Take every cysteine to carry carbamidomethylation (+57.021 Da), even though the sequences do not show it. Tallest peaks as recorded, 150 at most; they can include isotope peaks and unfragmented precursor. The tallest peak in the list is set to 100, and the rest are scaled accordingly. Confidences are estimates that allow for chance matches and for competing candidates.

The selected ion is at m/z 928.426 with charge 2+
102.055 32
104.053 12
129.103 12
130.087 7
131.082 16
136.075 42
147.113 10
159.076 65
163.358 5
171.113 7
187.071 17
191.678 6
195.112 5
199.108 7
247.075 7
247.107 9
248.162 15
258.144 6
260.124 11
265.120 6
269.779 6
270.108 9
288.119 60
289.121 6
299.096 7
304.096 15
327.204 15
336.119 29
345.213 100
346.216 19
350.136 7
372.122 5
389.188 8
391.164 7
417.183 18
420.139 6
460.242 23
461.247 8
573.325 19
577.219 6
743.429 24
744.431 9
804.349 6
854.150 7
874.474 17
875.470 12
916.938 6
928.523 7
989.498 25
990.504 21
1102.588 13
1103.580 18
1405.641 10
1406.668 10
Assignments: y1 +K at 147.113, y2 +T at 248.162, y3 +P at 345.213, y4 +D at 460.242, y5 +L at 573.325, y7 +GI at 743.429, y8 +M at 874.474, y9 +D at 989.498, y10 +I at 1102.588, b2 +TG at 159.076, b3 +E at 288.119, y1-H2O at 129.103, y1-NH3 at 130.087, y3-H2O at 327.204, b3-H2O at 270.108, a2 at 131.082, a3 at 260.124, internal-GI at 171.113, internal-GE at 187.071, internal-PT at 199.108, internal-DM at 247.075, internal-GDM at 304.096, internal-YGD at 336.119, internal-GEY at 350.136, internal-GDMI at 417.183, Imm-E at 102.055, Imm-M at 104.053, Imm-Y at 136.075, b3+i at 289.121, y3+i at 346.216, y4+i at 461.247, y7+i at 744.431, y8+i at 875.470, y9+i at 990.504
Match: TGEYGDMIDMGILDPTK
Certainty: 99%
Not ruled out: none close
Chemical formula: C79H126N18O29S2
Explained intensity: 83%
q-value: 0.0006
Measured neutral mass: 1854.837 Da
Specificity: one end was not made by the enzyme
Residues whose order the peaks leave open: T1-G2, Y4-M7, G11-I12

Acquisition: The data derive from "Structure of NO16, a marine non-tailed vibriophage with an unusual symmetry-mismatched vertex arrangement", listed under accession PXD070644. The study covers Vibrio anguillarum and Elsinorevirus NO16. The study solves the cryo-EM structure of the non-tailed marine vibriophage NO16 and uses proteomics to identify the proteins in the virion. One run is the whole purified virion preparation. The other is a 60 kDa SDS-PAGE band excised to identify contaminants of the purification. The sample: material: SDS-PAGE gel band (60 kDa) of purified phage preparation; extract: in-gel trypsin digestion. The protease here was trypsin. MS instrument: Orbitrap Exploris 240 | fragmentation: HCD.